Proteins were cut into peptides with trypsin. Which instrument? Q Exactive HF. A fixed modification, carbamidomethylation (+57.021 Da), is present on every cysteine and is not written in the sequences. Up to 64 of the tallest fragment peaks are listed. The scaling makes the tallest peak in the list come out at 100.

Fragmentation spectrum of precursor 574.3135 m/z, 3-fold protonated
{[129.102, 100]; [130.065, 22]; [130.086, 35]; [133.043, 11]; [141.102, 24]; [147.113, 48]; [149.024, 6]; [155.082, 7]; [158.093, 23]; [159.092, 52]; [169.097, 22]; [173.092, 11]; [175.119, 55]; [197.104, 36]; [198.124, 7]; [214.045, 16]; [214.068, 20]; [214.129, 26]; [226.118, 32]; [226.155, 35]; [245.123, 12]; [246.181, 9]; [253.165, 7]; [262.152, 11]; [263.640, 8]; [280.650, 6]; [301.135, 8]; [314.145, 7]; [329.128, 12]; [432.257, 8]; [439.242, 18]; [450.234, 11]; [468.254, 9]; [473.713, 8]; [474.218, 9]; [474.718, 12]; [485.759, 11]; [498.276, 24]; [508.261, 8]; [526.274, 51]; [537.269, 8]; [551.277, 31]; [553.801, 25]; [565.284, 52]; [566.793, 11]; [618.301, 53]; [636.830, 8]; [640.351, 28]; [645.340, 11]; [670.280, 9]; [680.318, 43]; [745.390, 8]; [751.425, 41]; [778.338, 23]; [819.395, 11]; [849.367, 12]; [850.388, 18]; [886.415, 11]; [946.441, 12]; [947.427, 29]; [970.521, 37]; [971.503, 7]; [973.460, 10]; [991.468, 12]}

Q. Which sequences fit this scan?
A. GRPQSPKPQNAQWVK
Estimated confidence: 0.99
Could also be: none

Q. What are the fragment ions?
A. y1-H2O at 129.10 | Imm-W at 159.09 | b5 at 526.27 | y1 at 147.11 | b7 at 751.43 | y8 at 970.52 | b2-NH3 at 197.10 | y1-NH3 at 130.09 | b2 at 214.13 | a5 at 498.28 | b4 at 439.24 | y8^2+ at 485.76 | b12^2+ at 645.34 | int KPQN at 468.25 | y2 at 246.18 | b5-H2O at 508.26 | b12-NH3^2+ at 636.83 | y3 at 432.26 | b5^2+ at 263.64 | y6 at 745.39 | int QNA at 314.15

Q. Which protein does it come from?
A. Uncharacterized protein (DPMN_184286, A0A9D4DIW3), residues 528 to 542.

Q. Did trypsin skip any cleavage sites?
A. There are none.

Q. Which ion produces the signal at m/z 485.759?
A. m/z 485.759 is identified as y8^2+, representing the last 8 residues (PQNAQWVK), charge 2+.